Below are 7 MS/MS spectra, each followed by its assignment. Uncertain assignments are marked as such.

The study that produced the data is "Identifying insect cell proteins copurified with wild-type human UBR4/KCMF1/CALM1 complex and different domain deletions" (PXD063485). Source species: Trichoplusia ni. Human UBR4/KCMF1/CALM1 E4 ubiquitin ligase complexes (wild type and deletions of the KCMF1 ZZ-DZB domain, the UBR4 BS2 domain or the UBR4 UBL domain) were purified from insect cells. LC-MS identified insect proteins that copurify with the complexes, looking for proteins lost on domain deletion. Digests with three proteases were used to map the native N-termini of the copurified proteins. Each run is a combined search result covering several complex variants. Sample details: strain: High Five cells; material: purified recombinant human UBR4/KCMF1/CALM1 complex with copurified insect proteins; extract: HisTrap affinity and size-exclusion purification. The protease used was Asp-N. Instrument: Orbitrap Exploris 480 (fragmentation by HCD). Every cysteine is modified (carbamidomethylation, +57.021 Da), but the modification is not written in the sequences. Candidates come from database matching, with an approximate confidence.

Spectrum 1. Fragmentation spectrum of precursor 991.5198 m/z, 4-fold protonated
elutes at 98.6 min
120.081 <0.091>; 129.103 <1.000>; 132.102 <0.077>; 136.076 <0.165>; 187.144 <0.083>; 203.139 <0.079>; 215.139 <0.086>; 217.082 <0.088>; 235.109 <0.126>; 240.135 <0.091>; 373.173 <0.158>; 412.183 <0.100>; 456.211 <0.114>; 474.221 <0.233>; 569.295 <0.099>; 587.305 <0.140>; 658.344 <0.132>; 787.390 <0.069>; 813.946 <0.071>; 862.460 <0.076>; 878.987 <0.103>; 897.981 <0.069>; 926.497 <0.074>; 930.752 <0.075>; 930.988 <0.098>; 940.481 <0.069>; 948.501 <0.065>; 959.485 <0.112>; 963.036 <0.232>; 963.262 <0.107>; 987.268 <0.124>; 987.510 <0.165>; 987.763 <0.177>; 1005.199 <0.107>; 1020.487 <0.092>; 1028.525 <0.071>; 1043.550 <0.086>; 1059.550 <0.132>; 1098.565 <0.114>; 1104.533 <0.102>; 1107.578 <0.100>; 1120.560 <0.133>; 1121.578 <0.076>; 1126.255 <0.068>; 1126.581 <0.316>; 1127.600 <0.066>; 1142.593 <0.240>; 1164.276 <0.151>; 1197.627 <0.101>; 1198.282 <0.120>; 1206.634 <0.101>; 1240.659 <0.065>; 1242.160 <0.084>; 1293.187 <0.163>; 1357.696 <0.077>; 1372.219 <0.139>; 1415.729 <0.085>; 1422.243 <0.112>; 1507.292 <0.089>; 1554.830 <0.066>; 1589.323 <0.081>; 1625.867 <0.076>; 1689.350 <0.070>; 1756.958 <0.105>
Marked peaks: y1+ +L at 132.10 | y2+ +A at 203.14 | y16+ at 1756.96 | y16++ at 878.99 | y18++ +PA at 963.04 | y21++ +AQC at 1142.59 | y22++ +K at 1206.63 | y23++ +A at 1242.16 | y27++ at 1422.24 | y27+++ at 948.50 | y29++ +GL at 1507.29 | y29+++ at 1005.20 | y30+++ +Y at 1059.55 | y32+++ +AE at 1126.26 | y34+++ +TL at 1197.63 | b3+ +DEK at 373.17 | b4+ +T at 474.22 | b5+ +L at 587.31 | b6+ +A at 658.34 | b7+ +E at 787.39 | b10+ +YGL at 1120.56 | y20-NH3++ at 1098.57 | b4-H2O+ at 456.21 | b5-H2O+ at 569.30 | a2+ at 217.08 | TL-CO internal at 187.14 | TL internal at 215.14 | Imm-F at 120.08 | Imm-Y at 136.08
Assignment: DEKTLAEYGLTSATAKAQCPAPIGLALRKENGEFEAL, 0.90

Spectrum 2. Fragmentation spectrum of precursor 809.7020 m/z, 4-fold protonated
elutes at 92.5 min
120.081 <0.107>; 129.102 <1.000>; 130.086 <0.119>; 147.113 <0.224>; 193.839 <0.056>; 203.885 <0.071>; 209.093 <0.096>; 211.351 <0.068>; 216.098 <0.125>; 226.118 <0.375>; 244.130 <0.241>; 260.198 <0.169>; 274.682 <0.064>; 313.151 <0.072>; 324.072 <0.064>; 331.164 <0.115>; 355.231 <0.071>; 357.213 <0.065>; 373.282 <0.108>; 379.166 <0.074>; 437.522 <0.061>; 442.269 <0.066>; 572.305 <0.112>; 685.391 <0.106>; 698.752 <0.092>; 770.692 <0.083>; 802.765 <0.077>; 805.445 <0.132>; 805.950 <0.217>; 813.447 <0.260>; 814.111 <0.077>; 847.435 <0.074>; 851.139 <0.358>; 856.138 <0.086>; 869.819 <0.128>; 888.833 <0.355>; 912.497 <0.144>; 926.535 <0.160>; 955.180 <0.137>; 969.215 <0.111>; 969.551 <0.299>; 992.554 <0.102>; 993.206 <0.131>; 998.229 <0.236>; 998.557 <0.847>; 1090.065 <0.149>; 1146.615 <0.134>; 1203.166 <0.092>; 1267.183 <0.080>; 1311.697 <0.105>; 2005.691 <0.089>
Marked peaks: y1+ +K at 147.11 | y2+ +L at 260.20 | y3+ +I at 373.28 | y21+++ at 813.45 | y22+++ +L at 851.14 | y23+++ +L at 888.83 | y24+++ +L at 926.54 | y25+++ +Q at 969.22 | y26+++ +S at 998.23 | b2+ +DK at 244.13 | b3+ +S at 331.16 | b5+ +QL at 572.31 | b6+ +L at 685.39 | b25+++ at 955.18 | y1-H2O+ at 129.10 | y1-NH3+ at 130.09 | b2-H2O+ at 226.12 | b3-H2O+ at 313.15 | prec-NH3++++ at 805.45 | SQ internal at 216.10 | SQLL internal at 442.27 | y25+++ 13C at 969.55
Assignment: DKSQLLLCGEPVKRGVRIDQAELQEILK, 0.90

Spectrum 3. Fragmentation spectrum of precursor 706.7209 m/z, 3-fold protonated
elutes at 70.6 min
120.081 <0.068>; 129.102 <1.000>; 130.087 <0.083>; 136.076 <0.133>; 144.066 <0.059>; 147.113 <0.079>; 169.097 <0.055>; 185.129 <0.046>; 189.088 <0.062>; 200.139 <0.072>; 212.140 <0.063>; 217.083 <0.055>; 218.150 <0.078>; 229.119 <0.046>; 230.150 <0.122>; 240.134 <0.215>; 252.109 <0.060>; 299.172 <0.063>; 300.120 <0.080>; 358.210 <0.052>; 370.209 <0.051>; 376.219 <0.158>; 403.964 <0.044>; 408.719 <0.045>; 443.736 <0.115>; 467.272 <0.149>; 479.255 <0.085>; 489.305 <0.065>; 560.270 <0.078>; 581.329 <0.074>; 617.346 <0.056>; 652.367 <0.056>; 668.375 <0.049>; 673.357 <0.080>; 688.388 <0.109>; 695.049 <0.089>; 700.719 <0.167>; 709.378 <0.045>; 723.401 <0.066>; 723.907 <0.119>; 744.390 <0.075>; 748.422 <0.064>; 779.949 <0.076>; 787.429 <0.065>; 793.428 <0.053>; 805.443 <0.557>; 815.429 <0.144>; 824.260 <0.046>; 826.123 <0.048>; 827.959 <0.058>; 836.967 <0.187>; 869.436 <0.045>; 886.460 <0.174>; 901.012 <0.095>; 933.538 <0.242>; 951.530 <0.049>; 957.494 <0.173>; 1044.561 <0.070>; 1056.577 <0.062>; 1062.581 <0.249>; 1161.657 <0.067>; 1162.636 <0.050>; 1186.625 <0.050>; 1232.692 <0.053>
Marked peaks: y1+ +K at 147.11 | y2+ +A at 218.15 | y4+ +GT at 376.22 | y5+ +I at 489.31 | y8+ +TSA at 748.42 | y9+ +G at 805.44 | y10+ +K at 933.54 | y10++ at 467.27 | y11+ +E at 1062.58 | y12+ +V at 1161.66 | y12++ at 581.33 | y13+ +A at 1232.69 | y14++ +A at 652.37 | y16++ +AA at 723.40 | y17++ +L at 779.95 | y18++ +N at 836.97 | y19++ +K at 901.01 | y20++ +T at 951.53 | y21+++ +T at 668.38 | b2+ +DT at 217.08 | b5+ +TKN at 560.27 | b6+ +L at 673.36 | b7+ +A at 744.39 | b8+ +A at 815.43 | b9+ +A at 886.46 | b9++ at 443.74 | b10+ +A at 957.49 | b10++ at 479.26 | b11+ +V at 1056.58 | y1-H2O+ at 129.10 | y1-NH3+ at 130.09 | y2-H2O+ at 200.14 | y4-H2O+ at 358.21 | y9-H2O+ at 787.43 | y11-H2O+ at 1044.56 | y18-H2O++ at 827.96 | b3-H2O+ at 300.12 | b9-NH3+ at 869.44 | a2+ at 189.09 | prec-H2O+++ at 700.72 | LA internal at 185.13 | TK-H2O internal at 212.14 | VE internal at 229.12 | TK internal at 230.15 | NLA internal at 299.17 | NLAA internal at 370.21
Assignment: DTTKNLAAAAVEKGTSAIGTAK, 0.99

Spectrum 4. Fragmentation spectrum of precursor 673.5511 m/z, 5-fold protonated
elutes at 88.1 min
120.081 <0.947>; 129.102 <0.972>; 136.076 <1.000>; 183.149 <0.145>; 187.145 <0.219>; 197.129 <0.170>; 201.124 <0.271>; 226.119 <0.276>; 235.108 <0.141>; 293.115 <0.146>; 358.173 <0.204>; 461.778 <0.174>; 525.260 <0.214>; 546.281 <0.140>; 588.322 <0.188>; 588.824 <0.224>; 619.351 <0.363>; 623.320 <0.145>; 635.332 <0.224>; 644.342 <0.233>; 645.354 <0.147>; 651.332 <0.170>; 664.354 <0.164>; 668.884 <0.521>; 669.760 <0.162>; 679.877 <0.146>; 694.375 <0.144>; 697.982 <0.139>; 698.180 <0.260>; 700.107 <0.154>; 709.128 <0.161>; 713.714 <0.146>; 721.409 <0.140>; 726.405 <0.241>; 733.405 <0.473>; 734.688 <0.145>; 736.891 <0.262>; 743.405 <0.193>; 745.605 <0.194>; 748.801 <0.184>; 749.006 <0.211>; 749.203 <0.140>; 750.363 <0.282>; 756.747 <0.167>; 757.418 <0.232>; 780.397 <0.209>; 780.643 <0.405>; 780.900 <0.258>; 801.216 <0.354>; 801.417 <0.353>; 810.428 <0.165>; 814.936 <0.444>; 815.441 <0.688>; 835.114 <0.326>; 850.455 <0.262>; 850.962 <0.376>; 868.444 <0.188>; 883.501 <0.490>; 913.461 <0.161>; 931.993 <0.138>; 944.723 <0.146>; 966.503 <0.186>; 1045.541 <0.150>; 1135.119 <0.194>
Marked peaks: y7++ at 461.78 | y10++ +LSD at 619.35 | y11++ +V at 668.88 | y12++ +E at 733.41 | y13++ +Y at 814.94 | y14++ +A at 850.46 | y15++ +Y at 931.99 | b3+ +DKN at 358.17 | b12++ at 651.33 | b16++ at 868.44 | y16-H2O++ at 966.50 | b2-H2O+ at 226.12 | Imm-F at 120.08 | Imm-Y at 136.08 | y13++ 13C at 815.44 | y14++ 13C at 850.96
Assignment: DKNPAAGDKFKEISYAYEVLSDTKKRQVY, 0.90

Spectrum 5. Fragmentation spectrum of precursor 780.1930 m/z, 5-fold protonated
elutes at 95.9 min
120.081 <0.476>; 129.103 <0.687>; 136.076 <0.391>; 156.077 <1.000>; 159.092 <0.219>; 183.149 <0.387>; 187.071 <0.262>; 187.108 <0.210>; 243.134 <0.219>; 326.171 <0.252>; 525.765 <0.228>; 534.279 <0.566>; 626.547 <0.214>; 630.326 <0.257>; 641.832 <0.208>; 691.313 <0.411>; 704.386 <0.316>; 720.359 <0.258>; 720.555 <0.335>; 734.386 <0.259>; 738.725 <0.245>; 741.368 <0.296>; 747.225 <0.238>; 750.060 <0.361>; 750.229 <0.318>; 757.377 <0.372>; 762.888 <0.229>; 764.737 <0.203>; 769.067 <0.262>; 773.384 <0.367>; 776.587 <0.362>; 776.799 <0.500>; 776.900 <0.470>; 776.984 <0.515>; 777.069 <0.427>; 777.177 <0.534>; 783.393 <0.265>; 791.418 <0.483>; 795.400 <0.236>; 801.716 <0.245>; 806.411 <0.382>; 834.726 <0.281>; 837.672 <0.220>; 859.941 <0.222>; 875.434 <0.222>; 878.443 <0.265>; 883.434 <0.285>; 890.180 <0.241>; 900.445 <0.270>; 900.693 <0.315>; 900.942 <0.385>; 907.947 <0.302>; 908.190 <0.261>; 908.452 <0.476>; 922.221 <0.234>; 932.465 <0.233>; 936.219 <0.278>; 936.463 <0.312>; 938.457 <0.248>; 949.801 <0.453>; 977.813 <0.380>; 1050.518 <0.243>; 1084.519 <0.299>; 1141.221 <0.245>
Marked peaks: y1+ +H at 156.08 | y5+ at 534.28 | y7+ +GI at 704.39 | y8+ +S at 791.42 | y12++ at 641.83 | y23+++ at 806.41 | y27+++ at 949.80 | y34^5 at 720.36 | b2+ +DA at 187.07 | b10+ at 1050.52 | b10++ at 525.77 | b13++ +SED at 691.31 | b24+++ at 834.73 | prec-H2O^5 at 776.59 | Imm-F at 120.08 | y34^5 13C at 720.56
Assignment: DAIHDKAGEISEDVHEKASGFGHAIKDTFSGIGHALH, 0.90

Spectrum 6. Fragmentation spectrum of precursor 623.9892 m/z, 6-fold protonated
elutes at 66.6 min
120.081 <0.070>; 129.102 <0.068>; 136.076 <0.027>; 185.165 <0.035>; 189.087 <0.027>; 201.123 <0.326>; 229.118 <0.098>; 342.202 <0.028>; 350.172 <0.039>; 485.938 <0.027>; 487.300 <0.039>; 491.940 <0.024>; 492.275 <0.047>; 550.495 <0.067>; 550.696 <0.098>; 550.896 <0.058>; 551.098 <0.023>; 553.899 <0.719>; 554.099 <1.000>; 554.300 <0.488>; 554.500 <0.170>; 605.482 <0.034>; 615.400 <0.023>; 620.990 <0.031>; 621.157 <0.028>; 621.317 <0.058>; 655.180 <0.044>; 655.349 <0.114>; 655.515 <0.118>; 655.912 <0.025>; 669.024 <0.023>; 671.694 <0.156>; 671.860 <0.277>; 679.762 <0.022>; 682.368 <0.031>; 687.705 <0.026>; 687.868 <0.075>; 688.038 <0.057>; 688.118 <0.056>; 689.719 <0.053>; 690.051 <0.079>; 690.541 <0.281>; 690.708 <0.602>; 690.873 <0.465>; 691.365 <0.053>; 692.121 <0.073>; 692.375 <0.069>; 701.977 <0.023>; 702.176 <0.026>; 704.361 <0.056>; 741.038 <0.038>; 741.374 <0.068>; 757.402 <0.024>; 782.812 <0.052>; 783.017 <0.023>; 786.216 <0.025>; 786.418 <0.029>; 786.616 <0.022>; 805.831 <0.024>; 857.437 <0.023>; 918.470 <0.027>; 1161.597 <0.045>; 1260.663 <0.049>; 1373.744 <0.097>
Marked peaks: y4+ at 487.30 | y5+ +K at 615.40 | y12+++ at 485.94 | b11++ at 621.32 | a2+ at 189.09 | prec-H2O^6 at 620.99 | prec-NH3^6 at 621.16 | Imm-F at 120.08 | Imm-Y at 136.08
Assignment: DTEKSPTRTKPFIQGAFSYEREPISEEKQRAL, 0.60

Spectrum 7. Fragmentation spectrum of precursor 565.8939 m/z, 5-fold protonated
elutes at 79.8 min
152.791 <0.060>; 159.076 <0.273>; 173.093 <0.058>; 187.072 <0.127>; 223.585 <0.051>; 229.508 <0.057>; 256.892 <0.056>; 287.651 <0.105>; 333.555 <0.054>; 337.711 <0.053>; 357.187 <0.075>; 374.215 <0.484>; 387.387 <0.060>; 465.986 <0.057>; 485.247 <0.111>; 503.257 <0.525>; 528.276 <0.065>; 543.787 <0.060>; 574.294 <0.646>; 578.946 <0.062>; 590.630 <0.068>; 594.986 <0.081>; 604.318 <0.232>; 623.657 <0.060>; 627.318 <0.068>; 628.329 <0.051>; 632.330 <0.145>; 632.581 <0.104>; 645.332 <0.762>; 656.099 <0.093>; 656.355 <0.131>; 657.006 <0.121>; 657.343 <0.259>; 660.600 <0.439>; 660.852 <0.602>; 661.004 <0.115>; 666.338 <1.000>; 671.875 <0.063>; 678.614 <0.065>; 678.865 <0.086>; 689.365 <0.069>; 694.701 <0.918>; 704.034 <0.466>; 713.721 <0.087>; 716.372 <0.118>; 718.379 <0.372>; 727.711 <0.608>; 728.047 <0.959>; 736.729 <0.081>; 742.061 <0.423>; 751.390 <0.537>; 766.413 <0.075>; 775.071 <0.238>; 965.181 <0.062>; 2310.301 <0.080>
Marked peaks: y3+ +QRA at 374.22 | y4+ +E at 503.26 | y5+ +A at 574.29 | y5++ at 287.65 | y6+ +A at 645.33 | y7+ +A at 716.37 | b2+ +DA at 187.07 | b15+++ at 590.63 | b16+++ +V at 623.66 | b17+++ +Q at 666.34 | b18+++ +L at 704.03 | b19+++ +A at 727.71 | b20+++ +A at 751.39 | b21+++ +A at 775.07 | y3-NH3+ at 357.19 | y4-H2O+ at 485.25 | y6-H2O+ at 627.32 | a2+ at 159.08 | LREE internal at 528.28 | b19+++ 13C at 728.05
Assignment: DALREECARLQAAERVQLAAAEQRA, 0.90